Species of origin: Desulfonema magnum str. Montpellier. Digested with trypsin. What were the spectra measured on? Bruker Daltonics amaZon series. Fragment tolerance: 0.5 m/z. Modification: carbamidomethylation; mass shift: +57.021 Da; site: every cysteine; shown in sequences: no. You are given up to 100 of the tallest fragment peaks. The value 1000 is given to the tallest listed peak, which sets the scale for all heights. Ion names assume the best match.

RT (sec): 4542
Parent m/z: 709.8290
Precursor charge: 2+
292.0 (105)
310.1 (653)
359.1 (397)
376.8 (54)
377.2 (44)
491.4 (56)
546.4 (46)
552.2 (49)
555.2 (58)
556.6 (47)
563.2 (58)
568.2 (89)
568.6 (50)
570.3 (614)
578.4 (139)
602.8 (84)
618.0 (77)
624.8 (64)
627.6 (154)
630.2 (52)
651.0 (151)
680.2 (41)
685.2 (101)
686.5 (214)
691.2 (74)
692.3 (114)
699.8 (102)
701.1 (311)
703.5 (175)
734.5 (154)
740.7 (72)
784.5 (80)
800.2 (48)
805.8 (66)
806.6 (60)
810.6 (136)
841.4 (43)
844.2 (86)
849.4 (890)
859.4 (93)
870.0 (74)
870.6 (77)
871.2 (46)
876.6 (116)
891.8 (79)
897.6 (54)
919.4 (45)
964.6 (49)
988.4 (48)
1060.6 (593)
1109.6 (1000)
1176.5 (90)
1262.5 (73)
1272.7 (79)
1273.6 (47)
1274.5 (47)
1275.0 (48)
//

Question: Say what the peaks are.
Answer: y2 310.1, y4 570.3, y5 685.2, y6 784.5, y7 897.6, y8 1060.6, b3 359.1, b6 734.5, b7 849.4, b9 1109.6, b10 1272.7, y4-18 552.2, precursor-18^2 701.1, b10 M+1 1273.6

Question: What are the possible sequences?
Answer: RSDYLVDMEYK
Confidence: 0.99
Alternative assignments: none in contention

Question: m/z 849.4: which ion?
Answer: m/z: 849.4 | Ion: b7 | Description: the first 7 residues (RSDYLVD), charge 1+

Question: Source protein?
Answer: Rubrerythrin domain-containing protein (dnm_056420, A0A975BQ45), residues 79 to 89.

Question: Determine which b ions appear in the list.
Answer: b3, b6, b7, b9 and b10.